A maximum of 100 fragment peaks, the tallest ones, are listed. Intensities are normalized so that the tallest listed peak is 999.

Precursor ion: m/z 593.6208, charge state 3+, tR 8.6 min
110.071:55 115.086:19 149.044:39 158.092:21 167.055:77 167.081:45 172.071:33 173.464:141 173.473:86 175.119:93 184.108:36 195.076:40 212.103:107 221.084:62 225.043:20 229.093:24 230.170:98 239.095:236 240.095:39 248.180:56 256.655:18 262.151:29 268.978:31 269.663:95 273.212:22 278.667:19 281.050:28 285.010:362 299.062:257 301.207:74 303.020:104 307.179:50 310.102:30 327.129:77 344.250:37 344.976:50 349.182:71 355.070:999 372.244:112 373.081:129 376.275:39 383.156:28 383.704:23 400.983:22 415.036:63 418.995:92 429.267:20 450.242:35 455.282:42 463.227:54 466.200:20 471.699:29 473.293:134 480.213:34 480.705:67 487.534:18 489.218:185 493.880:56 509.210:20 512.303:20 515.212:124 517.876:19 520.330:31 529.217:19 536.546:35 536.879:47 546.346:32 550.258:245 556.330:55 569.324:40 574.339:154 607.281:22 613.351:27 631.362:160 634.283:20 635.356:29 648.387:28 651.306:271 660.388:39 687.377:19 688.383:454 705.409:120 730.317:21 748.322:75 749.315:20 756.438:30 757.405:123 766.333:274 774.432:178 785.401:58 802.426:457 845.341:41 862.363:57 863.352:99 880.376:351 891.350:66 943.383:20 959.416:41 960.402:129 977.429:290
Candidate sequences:
1) (+229.16)-AATTGGNPNDTSNSSR, high, 99%
Mods: a TMT 6/10/11-plex tag on the N-terminus
Elemental formula: C66[13C]4H116N23[15N]O30
Share of listed intensity explained: 53%
Cleavages seen: 15 of 15
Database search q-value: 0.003
Protein match: 3-hydroxybutyryl-CoA dehydrogenase-like protein (CTHT_0029120, G0S824)
Position in protein: 155-170
Protein's organism: Chaetomium thermophilum
Neutral mass: 1777.841 Da
Order not fixed by the main ion series: none
Peak annotations: 175.119: y1+ | 262.151: y2+ | 349.182: y3+ | 463.227: y4+ | 550.258: y5+ | 651.306: y6+ | 766.333: y7+ | 880.376: y8+ | 977.429: y9+ | 489.218: y9++ | 301.207: b1+ | 372.244: b2+ | 473.293: b3+ | 574.339: b4+ | 631.362: b5+ | 688.383: b6+ | 802.426: b7+ | 158.092: y1-NH3+ | 634.283: y6-NH3+ | 748.322: y7-H2O+ | 862.363: y8-H2O+ | 863.352: y8-NH3+ | 959.416: y9-H2O+ | 960.402: y9-NH3+ | 480.213: y9-H2O++ | 480.705: y9-NH3++ | 455.282: b3-H2O+ | 556.330: b4-H2O+ | 613.351: b5-H2O+ | 785.401: b7-NH3+ | 273.212: a1+ | 344.250: a2+ | 546.346: a4+ | 660.388: a6+ | 774.432: a7+ | 172.071: int(GN) | 184.108: int(NP-CO) | 212.103: int(NP) | 229.093: int(GGN) | 327.129: int(PND) | 515.212: int(PNDTS) | 230.170: cleaved tag

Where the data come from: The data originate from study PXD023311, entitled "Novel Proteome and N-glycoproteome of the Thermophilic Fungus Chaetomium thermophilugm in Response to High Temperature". Organism: Thermochaetoides thermophila. Sample conditions: strain: CGMCC 3.17990; material: mycelium; medium: CCM medium; time: 3 days growth; temperature: 30, 50 and 55 °C mixed in one TMT set; fraction: 2. Enzyme: trypsin. The measurements used Q Exactive Plus as the mass spectrometer and HCD for fragmentation.